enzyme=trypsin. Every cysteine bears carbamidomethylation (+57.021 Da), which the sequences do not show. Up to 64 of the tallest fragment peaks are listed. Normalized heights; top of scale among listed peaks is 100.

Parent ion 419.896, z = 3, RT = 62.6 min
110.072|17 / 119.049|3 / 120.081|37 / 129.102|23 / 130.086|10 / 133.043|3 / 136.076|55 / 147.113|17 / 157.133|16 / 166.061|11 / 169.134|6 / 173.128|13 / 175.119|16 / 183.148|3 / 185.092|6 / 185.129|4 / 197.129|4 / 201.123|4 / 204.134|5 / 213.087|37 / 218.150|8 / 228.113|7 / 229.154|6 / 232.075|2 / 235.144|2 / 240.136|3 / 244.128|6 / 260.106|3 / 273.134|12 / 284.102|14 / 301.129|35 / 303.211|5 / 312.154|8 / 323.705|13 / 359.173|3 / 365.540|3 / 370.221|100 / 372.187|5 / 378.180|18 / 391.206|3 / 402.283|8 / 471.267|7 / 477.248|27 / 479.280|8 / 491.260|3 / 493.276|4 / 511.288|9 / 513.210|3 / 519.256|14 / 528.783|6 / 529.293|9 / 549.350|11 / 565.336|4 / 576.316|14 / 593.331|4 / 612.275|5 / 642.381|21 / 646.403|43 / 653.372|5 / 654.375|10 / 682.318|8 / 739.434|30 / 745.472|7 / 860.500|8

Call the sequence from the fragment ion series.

From precursor m/z 419.896 and charge 3+, the neutral mass comes to 1256.666 Da.

The y ions, taken from the C-terminus, build up from water plus a proton (19.018):
y1 175.119: +156.101 = R
y2 303.211: +128.092 = K
y3 402.283: +99.072 = V
y4 549.350: +147.067 = F
y5 646.403: +97.053 = P
y6 745.472: +99.069 = V
y7 860.500: +115.028 = D
Between the last y ion and the whole peptide (MH+): 397.17 = a gap of unknown composition

We read the b series from the N-terminus, starting from a proton (1.007):
b2 301.129: +300.122 = possibly H + Y, or N + W (order not shown)
b4 513.210: +212.081 = possibly D + P (order not shown)
b5 612.275: +99.065 = V

Given the precursor mass, the b ion at 301.129 and the y ion at 860.500 break bonds that are 97.05 apart: P

Result: [300.122 Da]PDVPFVKR, incomplete where a mass is shown.

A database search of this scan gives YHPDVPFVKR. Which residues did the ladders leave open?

300.122 Da is YH, whose residues add up to 300.122.
Calculated mass 1256.667 Da; observed 1256.666 Da.

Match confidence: confident, 99%
Fragment annotation: imm. H (110.072) | imm. F (120.081) | imm. Y (136.076) | y(1) (175.119) | a(2) (273.134) | b(2) (301.129) | y(2) (303.211) | internal-PDV (312.154) | y(5)++ (323.705) | y(9)+++ (365.540) | y(3) (402.283) | y(8)++ (479.280) | b(4) (513.210) | y(4) (549.350) | b(5) (612.275) | y(5) (646.403) | y(6) (745.472) | y(7) (860.500)
Probable co-eluting peptide: KDAGFYVVCAK [z=3] - y(1) (147.113) | y(2) (218.150) | b(2) (244.128) | b(4) (372.187) | y(3) (378.180) | y(4) (477.248) | b(5) (519.256) | y(5) (576.316) | b(6) (682.318)